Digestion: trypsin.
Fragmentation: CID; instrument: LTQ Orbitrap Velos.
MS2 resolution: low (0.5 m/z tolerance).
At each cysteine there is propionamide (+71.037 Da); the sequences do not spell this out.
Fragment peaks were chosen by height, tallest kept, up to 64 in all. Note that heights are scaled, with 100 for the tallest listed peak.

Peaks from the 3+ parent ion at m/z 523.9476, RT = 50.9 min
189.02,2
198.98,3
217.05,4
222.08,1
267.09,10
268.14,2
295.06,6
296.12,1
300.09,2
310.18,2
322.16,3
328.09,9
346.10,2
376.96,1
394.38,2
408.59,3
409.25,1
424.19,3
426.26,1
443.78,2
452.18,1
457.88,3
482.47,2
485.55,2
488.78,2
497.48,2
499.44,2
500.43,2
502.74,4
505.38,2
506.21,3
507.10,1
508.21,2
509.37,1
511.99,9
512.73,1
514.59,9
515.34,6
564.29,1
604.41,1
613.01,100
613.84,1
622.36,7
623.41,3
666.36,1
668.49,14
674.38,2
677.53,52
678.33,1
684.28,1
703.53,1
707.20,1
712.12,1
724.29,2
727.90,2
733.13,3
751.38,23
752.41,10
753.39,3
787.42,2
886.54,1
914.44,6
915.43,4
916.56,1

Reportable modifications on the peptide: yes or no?
Nope.

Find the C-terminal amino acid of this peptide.
K, that is, lysine.

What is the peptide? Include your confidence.
#1 DTEPQIVLNHLYK - 0.99

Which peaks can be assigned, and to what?
189.02	a2
198.98	b2-H2O
217.05	b2
328.09	b3-H2O
394.38	y6 2+
500.43	y8 2+
613.01	y10 2+
668.49	y11-H2O 2+
677.53	y11 2+

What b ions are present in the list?
b2.

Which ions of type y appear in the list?
y6, y8, y10 and y11.

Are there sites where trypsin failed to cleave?
Missed sites: 0.

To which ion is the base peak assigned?
Identity of m/z 613.01: y10 2+ - the last 10 residues (PQIVLNHLYK), charge 2+.